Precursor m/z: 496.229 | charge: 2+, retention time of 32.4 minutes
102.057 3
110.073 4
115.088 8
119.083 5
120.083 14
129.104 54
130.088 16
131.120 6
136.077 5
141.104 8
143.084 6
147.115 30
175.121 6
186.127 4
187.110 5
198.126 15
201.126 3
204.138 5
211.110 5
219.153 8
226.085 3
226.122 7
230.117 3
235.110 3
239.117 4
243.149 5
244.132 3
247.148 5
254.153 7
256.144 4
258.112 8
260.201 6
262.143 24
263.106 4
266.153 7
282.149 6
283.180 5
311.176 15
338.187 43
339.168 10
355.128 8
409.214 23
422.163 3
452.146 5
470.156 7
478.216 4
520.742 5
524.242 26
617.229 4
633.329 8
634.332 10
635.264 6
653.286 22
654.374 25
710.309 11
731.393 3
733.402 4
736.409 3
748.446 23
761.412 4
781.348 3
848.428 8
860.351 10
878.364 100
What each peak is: 147.12 -> y1; 262.14 -> y2; 409.21 -> y3; 524.24 -> y4; 653.29 -> y5; 710.31 -> y6; 781.35 -> y7; 878.36 -> y8; 211.11 -> b2; 282.15 -> b3; 339.17 -> b4; 129.10 -> y1-H2O; 130.09 -> y1-NH3; 244.13 -> y2-H2O; 860.35 -> y8-H2O; 254.15 -> a3; 311.18 -> a4; 226.09 -> internal N(-nh3)AG; 235.11 -> internal DF-CO; 258.11 -> internal AGE; 263.11 -> internal DF; 355.13 -> internal N(-nh3)AGE; 102.06 -> E immonium; 120.08 -> F immonium
Proposed peptide: IN(-nh3)AGEDFDK
Confidence in the match: medium, 75%
Alternative assignments: none of these [very low, 25%]

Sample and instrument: The sample was digested using trypsin. The instrument was Q Exactive HF-X, and the fragmentation method was HCD.